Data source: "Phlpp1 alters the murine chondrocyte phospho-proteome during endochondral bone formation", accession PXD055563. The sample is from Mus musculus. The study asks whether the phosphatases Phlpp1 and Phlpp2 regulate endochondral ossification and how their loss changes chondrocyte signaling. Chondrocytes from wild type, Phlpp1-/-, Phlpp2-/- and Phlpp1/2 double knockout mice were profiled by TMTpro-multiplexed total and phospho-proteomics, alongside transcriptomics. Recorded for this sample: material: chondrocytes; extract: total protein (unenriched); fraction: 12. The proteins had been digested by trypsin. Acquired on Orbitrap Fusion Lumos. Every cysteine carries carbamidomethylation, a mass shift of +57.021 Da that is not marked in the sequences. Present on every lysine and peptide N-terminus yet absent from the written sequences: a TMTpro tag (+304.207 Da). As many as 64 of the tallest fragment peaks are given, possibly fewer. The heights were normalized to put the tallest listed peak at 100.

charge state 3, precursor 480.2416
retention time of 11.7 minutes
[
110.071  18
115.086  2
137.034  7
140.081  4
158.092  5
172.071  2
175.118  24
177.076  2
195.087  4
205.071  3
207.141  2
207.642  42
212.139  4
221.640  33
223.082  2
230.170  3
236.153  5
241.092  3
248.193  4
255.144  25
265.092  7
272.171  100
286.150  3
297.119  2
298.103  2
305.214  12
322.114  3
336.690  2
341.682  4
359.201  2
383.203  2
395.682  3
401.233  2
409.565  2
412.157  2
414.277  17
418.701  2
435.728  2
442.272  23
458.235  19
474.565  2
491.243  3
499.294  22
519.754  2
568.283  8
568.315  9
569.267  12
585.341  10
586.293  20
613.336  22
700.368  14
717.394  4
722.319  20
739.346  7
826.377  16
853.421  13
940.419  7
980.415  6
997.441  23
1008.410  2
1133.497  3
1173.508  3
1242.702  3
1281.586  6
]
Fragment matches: y2+ at 272.171; b1++ at 221.640; y2-NH3+ at 255.144; y1+ at 175.118; y9+ at 997.441; b1+ at 442.272; b3+ at 613.336; b2+ at 499.294; y5+ at 586.293; y6-NH3+ at 722.319; y4+ at 458.235; immonium H at 110.071; a1+ at 414.277; y7+ at 826.377; b4+ at 700.368; b5+ at 853.421; y5-NH3+ at 569.267; cleaved tag at 305.214; a3+ at 585.341; y5-H2O+ at 568.283; y6+ at 739.346; y8+ at 940.419; y9-NH3+ at 980.415; y1-NH3+ at 158.092; b4-H2O++ at 341.682; internal SH[+15.9949] at 241.092; b6++ at 491.243; internal SH[+15.9949]-H2O at 223.082; b7++ at 519.754; b5-NH3++ at 418.701; internal GN at 172.071; precursor-NH3+++ at 474.565; internal GNSH[+15.9949] at 412.157; y3-H2O+ at 383.203
Call: HGNSH[+15.9949]QGEPR [90%]
Mods: oxidation on H5; Elemental formula: C52[13C]7H92N20[15N]2O20; Calculated monoisotopic mass: 1437.7034 Da; Precursor mass error: -0.3 ppm; Share of listed intensity explained: 78%; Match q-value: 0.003; Neutral mass: 1437.703 Da